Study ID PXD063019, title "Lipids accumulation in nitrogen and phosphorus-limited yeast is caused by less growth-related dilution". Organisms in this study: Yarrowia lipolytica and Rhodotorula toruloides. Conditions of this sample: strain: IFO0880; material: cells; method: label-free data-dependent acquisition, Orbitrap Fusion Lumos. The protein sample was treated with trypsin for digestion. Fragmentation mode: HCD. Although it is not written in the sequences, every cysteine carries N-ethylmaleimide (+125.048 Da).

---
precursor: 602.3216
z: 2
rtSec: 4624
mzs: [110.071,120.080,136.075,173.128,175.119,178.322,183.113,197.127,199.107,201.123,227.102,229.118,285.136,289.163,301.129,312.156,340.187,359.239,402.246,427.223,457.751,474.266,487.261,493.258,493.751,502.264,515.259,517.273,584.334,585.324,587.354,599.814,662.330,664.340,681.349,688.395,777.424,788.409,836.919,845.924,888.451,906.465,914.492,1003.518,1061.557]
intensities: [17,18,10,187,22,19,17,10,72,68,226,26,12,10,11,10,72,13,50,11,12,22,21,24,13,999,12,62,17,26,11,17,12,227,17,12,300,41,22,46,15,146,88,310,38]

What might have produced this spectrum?
SLPEIFDLNR
Reliability: confident, 99%

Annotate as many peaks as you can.
Imm-F = 120.080, a2 = 173.128, y1 = 175.119, b2-H2O = 183.113, internal-PE-CO = 199.107, b2 = 201.123, internal-PE = 227.102, internal-DL = 229.118, y2 = 289.163, internal-LPE = 340.187, y3 = 402.246, b4 = 427.223, y8-H2O^2+ = 493.258, y8-NH3^2+ = 493.751, y8^2+ = 502.264, y4 = 517.273, y5 = 664.340, y6 = 777.424, y7-H2O = 888.451, y7 = 906.465, y8 = 1003.518

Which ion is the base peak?
The ion y8^2+ accounts for m/z 502.264: the last 8 residues (PEIFDLNR), charge 2+.

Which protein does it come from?
Endopolyphosphatase (Rt10032_c10g4087, A0A511KI66, Rhodotorula toruloides), residues 172 to 181; the same sequence is also encoded elsewhere (other genes: 2).

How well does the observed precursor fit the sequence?
Using the theoretical m/z of 602.3220, one obtains an error of -0.7 ppm.

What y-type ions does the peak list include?
y1, y2, y3, y4, y5, y6, y7 and y8.